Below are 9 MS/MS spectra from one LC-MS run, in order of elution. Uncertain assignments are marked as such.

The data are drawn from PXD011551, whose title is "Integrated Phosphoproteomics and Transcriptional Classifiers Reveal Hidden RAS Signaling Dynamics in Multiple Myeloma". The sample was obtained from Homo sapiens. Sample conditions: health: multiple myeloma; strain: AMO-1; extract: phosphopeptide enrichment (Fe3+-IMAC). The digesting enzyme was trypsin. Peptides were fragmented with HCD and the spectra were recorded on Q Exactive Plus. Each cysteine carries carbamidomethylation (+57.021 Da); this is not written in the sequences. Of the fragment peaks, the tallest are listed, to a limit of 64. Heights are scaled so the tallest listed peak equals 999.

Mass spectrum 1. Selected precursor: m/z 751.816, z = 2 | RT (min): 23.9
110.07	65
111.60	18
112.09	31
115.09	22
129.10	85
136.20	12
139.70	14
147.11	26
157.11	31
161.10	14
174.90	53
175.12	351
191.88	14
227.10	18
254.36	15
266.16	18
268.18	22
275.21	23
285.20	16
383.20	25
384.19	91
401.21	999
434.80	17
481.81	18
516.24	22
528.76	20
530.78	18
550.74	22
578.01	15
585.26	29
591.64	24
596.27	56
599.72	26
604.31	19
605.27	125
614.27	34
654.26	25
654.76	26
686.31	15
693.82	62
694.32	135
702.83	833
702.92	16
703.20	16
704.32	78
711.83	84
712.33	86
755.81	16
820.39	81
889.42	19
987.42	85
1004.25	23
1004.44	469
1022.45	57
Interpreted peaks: 112.09: immonium R-NH3, 157.11: y1-H2O, 175.12: y1, 227.10: internal PE, 268.18: b2-NH3, 285.20: b2, 383.20: y3-H2O, 384.19: y3-NH3, 401.21: y3, 516.24: y4, 585.26: y5-H3PO4, 702.83: precursor-H3PO4²⁺, 820.39: b6, 1004.44: b8-H3PO4
Candidate: RKYQEDS(+79.97)DPER (confidence 98%)
Matched intensity: 67%
Bond coverage: 5 of 10
Protein's organism: Homo sapiens
Order not shown by the fragments: R1-K2, Y3-D6, P9-E10

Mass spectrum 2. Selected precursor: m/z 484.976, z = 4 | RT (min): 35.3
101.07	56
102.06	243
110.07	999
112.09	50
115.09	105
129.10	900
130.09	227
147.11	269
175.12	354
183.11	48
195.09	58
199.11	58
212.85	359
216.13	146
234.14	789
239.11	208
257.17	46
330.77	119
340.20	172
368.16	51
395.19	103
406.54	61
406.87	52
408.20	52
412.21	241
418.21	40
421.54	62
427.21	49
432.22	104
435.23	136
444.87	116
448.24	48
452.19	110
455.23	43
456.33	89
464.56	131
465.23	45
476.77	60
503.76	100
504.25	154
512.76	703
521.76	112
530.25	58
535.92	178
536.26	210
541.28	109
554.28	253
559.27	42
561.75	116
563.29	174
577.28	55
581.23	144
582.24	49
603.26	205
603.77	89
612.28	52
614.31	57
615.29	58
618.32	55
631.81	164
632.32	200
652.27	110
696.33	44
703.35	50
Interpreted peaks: 102.06: immonium E, 110.07: immonium H, 112.09: immonium R-NH3, 129.10: y1-H2O, 130.09: y1-NH3, 147.11: y1, 183.11: b2-H2O, 216.13: y2-H2O, 234.14: y2, 239.11: internal TH, 257.17: b4²⁺, 368.16: internal THE, 408.20: y7²⁺, 448.24: y4, 512.76: b9-H3PO4²⁺, 559.27: y5-H2O, 561.75: b9²⁺, 563.29: b10-H3PO4²⁺, 577.28: y5, 612.28: b10²⁺, 631.81: b11-H3PO4²⁺, 632.32: b11-H3PO4²⁺+i, 696.33: y6-H2O
Candidate: ISRRPS(+79.97)TEDTHEVDSK (confidence 55%); IS(+79.97)RRPSTEDTHEVDSK (confidence 35%); ISRRPST(+79.97)EDTHEVDSK (confidence 5%)
The peaks do not settle the modification site.
Protein's organism: Homo sapiens

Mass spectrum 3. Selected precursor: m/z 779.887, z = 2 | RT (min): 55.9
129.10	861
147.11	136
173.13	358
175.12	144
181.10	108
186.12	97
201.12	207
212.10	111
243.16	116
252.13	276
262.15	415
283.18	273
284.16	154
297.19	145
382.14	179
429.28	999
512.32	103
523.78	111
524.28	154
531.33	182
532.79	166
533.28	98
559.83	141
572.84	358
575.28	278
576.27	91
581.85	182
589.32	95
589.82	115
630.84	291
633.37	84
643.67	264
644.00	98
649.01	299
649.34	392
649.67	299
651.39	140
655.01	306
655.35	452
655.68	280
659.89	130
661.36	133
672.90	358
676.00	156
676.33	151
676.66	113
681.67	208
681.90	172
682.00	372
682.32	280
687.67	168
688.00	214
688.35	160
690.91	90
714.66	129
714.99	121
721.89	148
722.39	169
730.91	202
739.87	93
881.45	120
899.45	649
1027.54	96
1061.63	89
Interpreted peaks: 129.10: y1-H2O, 147.11: y1, 173.13: a2, 201.12: b2, 283.18: internal PGK, 284.16: b3-H3PO4, 297.19: internal PAK, 382.14: b3, 429.28: y4, 512.32: y5-H3PO4, 589.32: y11²⁺, 589.82: y11²⁺+i, 630.84: y12-H3PO4²⁺, 651.39: b7-H3PO4, 881.45: y8
Candidate: TVT(+79.97)PAKAVTT(+79.97)PGKK (confidence 90%); TVT(+79.97)PAKAVT(+79.97)TPGKK (confidence 10%)
The peaks do not settle the modification site.
Matched intensity: 30%
Bond coverage: 5 of 13
Protein's organism: Homo sapiens
Order not shown by the fragments: T1-V2, P4-K6, A7-T10, P11-K13

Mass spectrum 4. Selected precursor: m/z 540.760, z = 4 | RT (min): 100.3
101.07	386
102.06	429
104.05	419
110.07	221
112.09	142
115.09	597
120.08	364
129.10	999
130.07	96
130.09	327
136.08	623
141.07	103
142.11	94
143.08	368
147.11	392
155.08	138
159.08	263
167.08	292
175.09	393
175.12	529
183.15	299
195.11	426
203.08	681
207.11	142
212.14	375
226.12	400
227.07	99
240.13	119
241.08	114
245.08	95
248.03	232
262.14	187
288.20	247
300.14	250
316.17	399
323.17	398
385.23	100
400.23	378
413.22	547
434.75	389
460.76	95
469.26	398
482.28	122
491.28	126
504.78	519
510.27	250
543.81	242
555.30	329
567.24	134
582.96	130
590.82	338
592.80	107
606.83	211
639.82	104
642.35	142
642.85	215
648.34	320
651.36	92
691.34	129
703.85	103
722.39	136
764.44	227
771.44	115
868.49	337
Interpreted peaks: 101.07: immonium Q, 102.06: immonium E, 104.05: immonium M, 112.09: immonium R-NH3, 129.10: y1-H2O, 130.09: y1-NH3, 147.11: y1, 175.09: a2, 203.08: b2, 262.14: y2, 316.17: b3, 323.17: internal PPQ, 385.23: a4, 413.22: b4, 434.75: y7²⁺, 469.26: y8-H3PO4²⁺, 482.28: a5, 504.78: y9-H3PO4²⁺, 510.27: b5, 555.30: y10-H3PO4²⁺, 567.24: internal PPQED, 590.82: y11-H3PO4²⁺, 639.82: y11²⁺, 648.34: y12-H3PO4²⁺, 722.39: internal PPRQKD, 771.44: y6, 868.49: y7
Candidate: MALPPQEDATAS(+79.97)PPRQKDK (confidence 99%)
Matched intensity: 52%
Bond coverage: 9 of 18
Protein's organism: Homo sapiens
Order not shown by the fragments: M1-A2, Q6-D8, A9-S12, P14-K17

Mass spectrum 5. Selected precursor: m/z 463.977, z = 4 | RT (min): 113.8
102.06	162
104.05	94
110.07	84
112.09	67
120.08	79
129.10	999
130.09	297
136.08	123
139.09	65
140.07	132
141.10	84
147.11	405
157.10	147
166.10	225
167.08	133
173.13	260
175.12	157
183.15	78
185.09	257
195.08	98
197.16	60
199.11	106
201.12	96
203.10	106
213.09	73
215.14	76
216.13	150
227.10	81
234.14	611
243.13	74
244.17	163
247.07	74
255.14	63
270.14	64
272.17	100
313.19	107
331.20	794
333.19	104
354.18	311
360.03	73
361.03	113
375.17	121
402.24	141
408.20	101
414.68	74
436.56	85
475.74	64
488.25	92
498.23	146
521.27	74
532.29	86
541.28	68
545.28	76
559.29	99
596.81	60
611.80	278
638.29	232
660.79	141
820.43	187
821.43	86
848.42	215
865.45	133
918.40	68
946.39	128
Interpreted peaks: 102.06: a1, 104.05: immonium M, 112.09: immonium R-NH3, 129.10: y1-H2O, 130.09: y1-NH3, 147.11: y1, 157.10: y3-H2O²⁺, 166.10: y3²⁺, 203.10: a2, 213.09: b2-H2O, 216.13: y2-H2O, 234.14: y2, 313.19: y3-H2O, 331.20: y3, 375.17: internal KMD, 402.24: y4, 488.25: internal IKMD, 498.23: b4-H2O, 660.79: b11-H2O²⁺, 946.39: b8-H2O
Candidate: ETERAS(+79.97)PIKMDLAPSK (confidence 85%); ET(+79.97)ERASPIKMDLAPSK (confidence 5%)
The peaks do not settle the modification site.
Matched intensity: 50%
Bond coverage: 4 of 15
Protein's organism: Homo sapiens
Order not shown by the fragments: E1-L12

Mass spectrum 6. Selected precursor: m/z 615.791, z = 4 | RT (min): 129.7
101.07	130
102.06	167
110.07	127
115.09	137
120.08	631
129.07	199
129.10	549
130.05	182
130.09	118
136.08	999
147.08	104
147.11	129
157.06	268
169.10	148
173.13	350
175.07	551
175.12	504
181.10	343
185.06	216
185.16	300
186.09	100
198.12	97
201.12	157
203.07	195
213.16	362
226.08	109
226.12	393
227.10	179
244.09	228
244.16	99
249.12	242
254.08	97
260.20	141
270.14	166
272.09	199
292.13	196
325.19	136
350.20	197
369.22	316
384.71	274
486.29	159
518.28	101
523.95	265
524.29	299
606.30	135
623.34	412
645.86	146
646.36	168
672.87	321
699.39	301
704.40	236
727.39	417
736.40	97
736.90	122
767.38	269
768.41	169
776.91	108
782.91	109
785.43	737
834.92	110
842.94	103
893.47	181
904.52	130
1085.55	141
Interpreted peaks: 101.07: immonium Q, 102.06: immonium E, 136.08: immonium Y, 175.07: a2, 175.12: y1, 185.06: b2-H2O, 203.07: b2, 272.09: b3-H2O, 325.19: internal PQV, 350.20: y6²⁺, 384.71: y7-H3PO4²⁺, 623.34: y11-H3PO4²⁺, 672.87: y12-H3PO4²⁺, 699.39: y6, 736.90: y13-H3PO4²⁺, 768.41: y7-H3PO4, 785.43: y14-H3PO4²⁺, 842.94: y15-H3PO4²⁺, 893.47: y16-H3PO4²⁺
Candidate: DSSSSLTDPQVSYVKS(+79.97)PAAERR (confidence 85%)
Matched intensity: 39%
Bond coverage: 3 of 21
Protein's organism: Homo sapiens
Order not shown by the fragments: D1-S2, S3-S16, P17-R21

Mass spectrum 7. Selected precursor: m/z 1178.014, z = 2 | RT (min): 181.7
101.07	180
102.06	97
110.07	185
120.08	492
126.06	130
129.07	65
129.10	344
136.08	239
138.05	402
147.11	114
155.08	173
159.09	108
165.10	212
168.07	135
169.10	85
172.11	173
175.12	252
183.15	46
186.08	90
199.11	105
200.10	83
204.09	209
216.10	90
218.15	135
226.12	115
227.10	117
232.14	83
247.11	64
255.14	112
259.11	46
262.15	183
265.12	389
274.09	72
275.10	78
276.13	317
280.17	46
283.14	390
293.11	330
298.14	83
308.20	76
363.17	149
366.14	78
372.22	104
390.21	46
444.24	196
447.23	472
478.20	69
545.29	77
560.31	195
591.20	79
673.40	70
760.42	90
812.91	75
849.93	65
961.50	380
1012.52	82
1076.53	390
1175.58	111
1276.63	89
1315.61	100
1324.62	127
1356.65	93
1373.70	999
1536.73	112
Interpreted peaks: 101.07: immonium Q, 120.08: immonium F, 136.08: immonium Y, 175.12: y1, 199.11: internal PT, 216.10: internal QS, 259.11: b2-NH3, 262.15: y2, 276.13: b2, 363.17: b3, 390.21: y3, 447.23: y4, 478.20: b4, 560.31: y5, 673.40: y6, 760.42: y7, 961.50: y9, 1076.53: y10, 1175.58: y11, 1276.63: y12, 1356.65: y13-NH3, 1373.70: y13, 1536.73: y14
Candidate: FQSDSSS(+79.97)YPTVDSNSLLGQSR (confidence 35%); FQSDSS(+79.97)SYPTVDSNSLLGQSR (confidence 35%); FQSDS(+79.97)SSYPTVDSNSLLGQSR (confidence 25%)
The peaks do not settle the modification site.
Protein's organism: Homo sapiens

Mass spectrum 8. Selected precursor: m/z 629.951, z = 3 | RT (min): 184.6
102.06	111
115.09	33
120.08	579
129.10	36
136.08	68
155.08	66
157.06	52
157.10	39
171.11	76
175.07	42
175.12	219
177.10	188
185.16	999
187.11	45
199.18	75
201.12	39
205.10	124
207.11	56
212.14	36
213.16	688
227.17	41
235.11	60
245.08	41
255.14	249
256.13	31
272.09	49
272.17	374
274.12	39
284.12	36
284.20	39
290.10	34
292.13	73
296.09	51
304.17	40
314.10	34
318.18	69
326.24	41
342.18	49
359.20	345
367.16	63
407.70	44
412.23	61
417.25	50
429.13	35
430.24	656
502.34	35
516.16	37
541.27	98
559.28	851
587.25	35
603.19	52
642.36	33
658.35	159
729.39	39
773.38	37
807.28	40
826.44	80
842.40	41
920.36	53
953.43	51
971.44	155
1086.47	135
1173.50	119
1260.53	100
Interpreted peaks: 102.06: immonium E, 120.08: immonium F, 157.06: internal SS-H2O, 171.11: internal LG, 175.07: internal SS, 175.12: y1, 177.10: internal GF-CO, 185.16: a2, 199.18: internal LL-CO, 205.10: internal GF, 207.11: y4-NH3²⁺, 213.16: b2, 227.17: internal LL, 235.11: internal FS, 245.08: internal DE, 255.14: y2-NH3, 272.09: internal SSD-H2O, 272.17: y2, 274.12: internal GFS-H2O, 284.20: internal LLG, 290.10: internal SSD, 292.13: internal GFS, 318.18: internal LGF, 326.24: b3, 342.18: y3-NH3, 359.20: y3, 412.23: y4-H2O, 430.24: y4, 541.27: y5-H2O, 559.28: y5, 587.25: y11-H3PO4²⁺, 658.35: y6, 773.38: y7, 842.40: y8-H3PO4, 971.44: y9-H3PO4, 1086.47: y10-H3PO4, 1173.50: y11-H3PO4, 1260.53: y12-H3PO4
Candidate: VLLGFSSDES(+79.97)DVEASPR (confidence 98%)
Matched intensity: 86%
Bond coverage: 9 of 16
Protein's organism: Homo sapiens
Order not shown by the fragments: V1-L2, G4-S10

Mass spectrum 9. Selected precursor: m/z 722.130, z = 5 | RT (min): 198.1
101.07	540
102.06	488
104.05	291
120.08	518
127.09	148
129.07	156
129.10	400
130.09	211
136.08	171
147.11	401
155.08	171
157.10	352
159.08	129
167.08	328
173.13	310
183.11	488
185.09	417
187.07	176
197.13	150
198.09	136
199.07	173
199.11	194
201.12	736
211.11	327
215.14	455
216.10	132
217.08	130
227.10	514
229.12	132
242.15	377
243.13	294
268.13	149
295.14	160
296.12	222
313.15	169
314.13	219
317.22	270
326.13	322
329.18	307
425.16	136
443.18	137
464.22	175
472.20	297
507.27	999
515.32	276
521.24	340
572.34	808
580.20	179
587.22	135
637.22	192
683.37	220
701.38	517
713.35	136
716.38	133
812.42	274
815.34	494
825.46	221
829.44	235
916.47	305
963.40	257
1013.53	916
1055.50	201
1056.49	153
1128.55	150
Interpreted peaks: 101.07: immonium Q, 102.06: a1, 104.05: immonium M, 127.09: internal GP-CO, 129.10: y1-H2O, 130.09: y1-NH3, 147.11: y1, 155.08: internal GP, 157.10: internal PS-CO, 159.08: internal TG, 167.08: internal PS-H2O, 185.09: internal PS, 187.07: internal GE, 198.09: internal SQ-H2O, 199.07: internal ES-H2O, 199.11: internal PT, 201.12: a2, 211.11: b2-H2O, 215.14: internal EL-CO, 216.10: internal SQ, 217.08: internal ES, 227.10: internal PE, 229.12: b2, 242.15: internal LQ, 243.13: internal EL, 295.14: internal PSQ-H2O, 296.12: internal PES-H2O, 313.15: internal PSQ, 314.13: internal PES, 317.22: y3, 326.13: b3-H2O, 443.18: internal PESE, 472.20: internal PSTGE, 507.27: y10²⁺, 515.32: y5, 572.34: y6, 683.37: y7-H2O, 701.38: y7, 812.42: y8-NH3, 815.34: b8, 829.44: y8, 916.47: y9, 1013.53: y10, 1056.49: b10, 1128.55: y11
Candidate: EVDPSTGELQS(+79.97)LQMPESEGPSSLDPSQEGPTGLK (confidence 35%); EVDPSTGELQSLQMPES(+79.97)EGPSSLDPSQEGPTGLK (confidence 25%); EVDPSTGELQSLQMPESEGPSS(+79.97)LDPSQEGPTGLK (confidence 15%); EVDPSTGELQSLQMPESEGPS(+79.97)SLDPSQEGPTGLK (confidence 10%)
The peaks do not settle the modification site.
Protein's organism: Homo sapiens